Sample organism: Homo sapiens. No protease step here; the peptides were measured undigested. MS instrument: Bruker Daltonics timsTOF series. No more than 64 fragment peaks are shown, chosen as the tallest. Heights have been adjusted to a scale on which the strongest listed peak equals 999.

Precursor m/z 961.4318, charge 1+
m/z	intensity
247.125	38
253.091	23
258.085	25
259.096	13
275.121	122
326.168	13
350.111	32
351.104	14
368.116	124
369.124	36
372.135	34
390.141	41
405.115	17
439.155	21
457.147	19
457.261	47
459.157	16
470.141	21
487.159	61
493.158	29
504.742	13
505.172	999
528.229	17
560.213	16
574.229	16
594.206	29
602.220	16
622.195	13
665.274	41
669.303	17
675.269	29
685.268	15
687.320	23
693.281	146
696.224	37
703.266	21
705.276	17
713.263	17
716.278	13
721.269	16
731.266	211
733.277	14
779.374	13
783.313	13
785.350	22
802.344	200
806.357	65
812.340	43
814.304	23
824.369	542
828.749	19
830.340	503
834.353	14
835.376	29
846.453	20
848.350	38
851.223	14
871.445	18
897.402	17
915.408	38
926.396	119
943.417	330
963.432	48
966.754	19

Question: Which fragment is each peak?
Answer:
457.261: y4
687.320: y6
824.369: y7
275.121: b2
390.141: b3
505.172: b4
602.220: b5
731.266: b6
830.340: b7
669.303: y6-H2O
806.357: y7-H2O
487.159: b4-H2O
713.263: b6-H2O
812.340: b7-H2O
247.125: a2
574.229: a5
703.266: a6
802.344: a7
943.417: precursor-H2O
253.091: internal HD
326.168: internal PEV
368.116: internal HDD
457.147: internal DDPE
369.124: internal HDD isotope

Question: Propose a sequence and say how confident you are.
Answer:
  HHDDPEVL | 0.99

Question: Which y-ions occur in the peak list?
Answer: y4, y6 and y7.

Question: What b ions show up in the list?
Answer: b2, b3, b4, b5, b6 and b7.

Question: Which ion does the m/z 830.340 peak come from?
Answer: Ion b7 is the peak at m/z 830.340: the first 7 residues (HHDDPEV), charge 1+.